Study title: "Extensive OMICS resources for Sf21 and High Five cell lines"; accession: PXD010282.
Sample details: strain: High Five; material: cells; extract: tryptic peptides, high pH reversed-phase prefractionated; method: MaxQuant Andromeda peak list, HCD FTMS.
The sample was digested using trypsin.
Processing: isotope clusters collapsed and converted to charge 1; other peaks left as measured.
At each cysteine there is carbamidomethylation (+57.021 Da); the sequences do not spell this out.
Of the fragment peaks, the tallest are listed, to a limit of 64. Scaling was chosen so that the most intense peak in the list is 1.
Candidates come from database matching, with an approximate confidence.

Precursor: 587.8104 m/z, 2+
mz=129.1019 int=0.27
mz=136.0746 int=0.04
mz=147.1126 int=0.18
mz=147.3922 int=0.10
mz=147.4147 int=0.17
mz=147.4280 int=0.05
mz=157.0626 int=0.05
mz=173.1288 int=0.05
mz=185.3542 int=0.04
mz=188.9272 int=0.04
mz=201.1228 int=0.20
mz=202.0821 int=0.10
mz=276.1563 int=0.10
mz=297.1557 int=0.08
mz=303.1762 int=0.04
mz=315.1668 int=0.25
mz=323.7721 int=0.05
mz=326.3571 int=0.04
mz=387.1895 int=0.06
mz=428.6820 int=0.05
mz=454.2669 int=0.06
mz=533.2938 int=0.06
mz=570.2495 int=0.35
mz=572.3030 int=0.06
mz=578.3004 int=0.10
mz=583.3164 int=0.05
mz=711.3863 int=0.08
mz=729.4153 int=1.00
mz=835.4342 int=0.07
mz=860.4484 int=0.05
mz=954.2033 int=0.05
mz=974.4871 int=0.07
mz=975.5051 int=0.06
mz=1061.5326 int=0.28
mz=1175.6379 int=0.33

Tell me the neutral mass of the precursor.
That works out to 1173.606 Da: (m/z − 1.00728) × 2.

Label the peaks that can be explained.
729.42 → y6
1061.53 → y9
129.10 → y1-H2O
315.17 → b3
201.12 → b2
147.11 → y1
202.08 → int(SN)
276.16 → y2
297.16 → b3-H2O
454.27 → int(PVKE)
533.29 → y4
387.19 → y3-H2O
860.45 → y7
173.13 → a2

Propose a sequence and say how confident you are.
1. LSNMPVKEEK: 0.99

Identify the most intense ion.
You are looking at y6 at m/z 729.4153, which corresponds to the last 6 residues (PVKEEK), charge 1+.

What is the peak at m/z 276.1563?
It is y2 at m/z 276.1563: the last 2 residues (EK), charge 1+.

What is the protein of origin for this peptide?
Aminopeptidase (LOC118272319, A0A9R0DLI3, Spodoptera frugiperda), residues 255 to 264; number of other genes with the same peptide: 2.